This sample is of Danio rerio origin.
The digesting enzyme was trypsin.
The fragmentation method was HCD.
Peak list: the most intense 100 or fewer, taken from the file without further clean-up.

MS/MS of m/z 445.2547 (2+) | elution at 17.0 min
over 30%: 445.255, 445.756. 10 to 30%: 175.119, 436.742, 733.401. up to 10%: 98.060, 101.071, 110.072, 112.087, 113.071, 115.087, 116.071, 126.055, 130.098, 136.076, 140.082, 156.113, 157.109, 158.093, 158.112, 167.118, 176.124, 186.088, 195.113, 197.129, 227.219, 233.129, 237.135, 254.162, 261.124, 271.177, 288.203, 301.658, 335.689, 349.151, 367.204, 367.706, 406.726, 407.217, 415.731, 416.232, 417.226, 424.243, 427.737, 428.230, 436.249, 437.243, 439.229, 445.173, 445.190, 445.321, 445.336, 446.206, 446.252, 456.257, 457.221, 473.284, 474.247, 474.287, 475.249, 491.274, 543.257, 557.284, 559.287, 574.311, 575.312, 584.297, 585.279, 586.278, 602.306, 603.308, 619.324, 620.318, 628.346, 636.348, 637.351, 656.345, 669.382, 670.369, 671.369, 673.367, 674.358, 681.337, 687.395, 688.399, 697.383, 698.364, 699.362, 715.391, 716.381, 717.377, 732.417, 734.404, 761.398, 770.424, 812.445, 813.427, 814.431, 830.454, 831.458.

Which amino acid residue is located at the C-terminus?
Residue: arginine (R).

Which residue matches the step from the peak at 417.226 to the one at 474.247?
The match is glycine (G): gap 57.021, residue mass 57.021.

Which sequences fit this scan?
RPYGQLR (prob. 99%)

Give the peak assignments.
ion	m/z
y1	175.119
y2	288.203
y4	473.284
y5	636.348
y6	733.401
y6++	367.204
b2	254.162
b3	417.226
b4	474.247
b5	602.306
b5++	301.658
b6	715.391
y1-H2O	157.109
y1-NH3	158.093
y2-NH3	271.177
y4-NH3	456.257
y5-NH3	619.324
y6-NH3	716.381
b2-NH3	237.135
b4-NH3	457.221
b5-H2O	584.297
b5-NH3	585.279
b6-H2O	697.383
b6-NH3	698.364
a4	446.252
a5	574.311
a6	687.395
precursor-H2O++	436.249
precursor-NH3++	436.742
precursor++	445.255
int. GQ	186.088
int. PY-CO	233.129
int. PY	261.124
int. YGQ	349.151
int. PYGQ	446.206
int. PYGQL	559.287
imm. Q	101.071
imm. R-NH3	112.087
imm. Y	136.076
y1-H2O isotope	158.112
y1 isotope	176.124
y6++ isotope	367.706
precursor-NH3++ isotope	437.243
precursor++ isotope	445.756
y4 isotope	474.287
b4 isotope	475.249
a5 isotope	575.312
b5-NH3 isotope	586.278
b5 isotope	603.308
y5 isotope	637.351
a6 isotope	688.399
b6-NH3 isotope	699.362
y6 isotope	734.404